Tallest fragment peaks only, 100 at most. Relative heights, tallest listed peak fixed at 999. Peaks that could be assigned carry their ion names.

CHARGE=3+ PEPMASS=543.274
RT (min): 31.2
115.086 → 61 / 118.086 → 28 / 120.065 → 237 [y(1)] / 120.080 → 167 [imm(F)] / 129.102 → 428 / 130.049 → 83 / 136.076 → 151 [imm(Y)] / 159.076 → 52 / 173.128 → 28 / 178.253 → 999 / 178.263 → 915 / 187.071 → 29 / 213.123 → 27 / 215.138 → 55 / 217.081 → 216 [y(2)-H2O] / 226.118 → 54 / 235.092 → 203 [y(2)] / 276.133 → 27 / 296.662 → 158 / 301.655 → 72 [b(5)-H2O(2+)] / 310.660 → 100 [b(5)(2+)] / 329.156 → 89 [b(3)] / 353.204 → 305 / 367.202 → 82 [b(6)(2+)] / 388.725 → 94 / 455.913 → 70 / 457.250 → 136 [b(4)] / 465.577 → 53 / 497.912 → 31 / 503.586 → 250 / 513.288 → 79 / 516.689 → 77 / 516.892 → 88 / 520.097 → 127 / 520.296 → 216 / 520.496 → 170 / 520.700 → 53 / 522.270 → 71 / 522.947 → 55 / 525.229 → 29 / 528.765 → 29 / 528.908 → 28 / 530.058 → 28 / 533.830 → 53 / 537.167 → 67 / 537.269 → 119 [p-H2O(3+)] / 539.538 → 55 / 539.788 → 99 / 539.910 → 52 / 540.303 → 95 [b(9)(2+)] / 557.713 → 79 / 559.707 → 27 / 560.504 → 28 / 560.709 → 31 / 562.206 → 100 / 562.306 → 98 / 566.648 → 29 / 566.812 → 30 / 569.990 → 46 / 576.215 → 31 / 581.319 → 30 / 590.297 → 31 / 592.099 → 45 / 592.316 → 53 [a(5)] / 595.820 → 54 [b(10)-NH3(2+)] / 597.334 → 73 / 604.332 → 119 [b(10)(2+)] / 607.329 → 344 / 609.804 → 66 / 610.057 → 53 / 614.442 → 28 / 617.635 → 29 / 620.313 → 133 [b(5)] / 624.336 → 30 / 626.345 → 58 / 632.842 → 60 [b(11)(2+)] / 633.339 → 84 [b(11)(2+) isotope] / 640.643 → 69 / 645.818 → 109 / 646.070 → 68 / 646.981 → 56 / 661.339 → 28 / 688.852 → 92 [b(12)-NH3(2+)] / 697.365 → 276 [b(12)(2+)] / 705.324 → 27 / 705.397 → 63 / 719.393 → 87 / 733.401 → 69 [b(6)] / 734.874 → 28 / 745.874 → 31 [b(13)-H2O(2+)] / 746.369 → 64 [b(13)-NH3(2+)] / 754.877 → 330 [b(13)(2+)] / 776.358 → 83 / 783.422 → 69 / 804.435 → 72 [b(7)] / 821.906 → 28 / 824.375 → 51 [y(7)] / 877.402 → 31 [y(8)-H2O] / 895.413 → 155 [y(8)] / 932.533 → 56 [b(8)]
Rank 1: RGDKYIAKFQGEDT
Conf.: 99%
Mods: none
Formula: C71H110N20O24
Share of listed intensity explained: 32%
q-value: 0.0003
Species: Homo sapiens
Observed mass: 1626.800 Da
Residues whose order the peaks leave open: R1-D3

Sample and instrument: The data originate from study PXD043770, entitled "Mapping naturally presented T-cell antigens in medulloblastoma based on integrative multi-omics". The origin of the sample is Homo sapiens. A protease was not used on the sample before the peptides were measured. For these measurements the instrument was Orbitrap Fusion Lumos and fragmentation was done by HCD.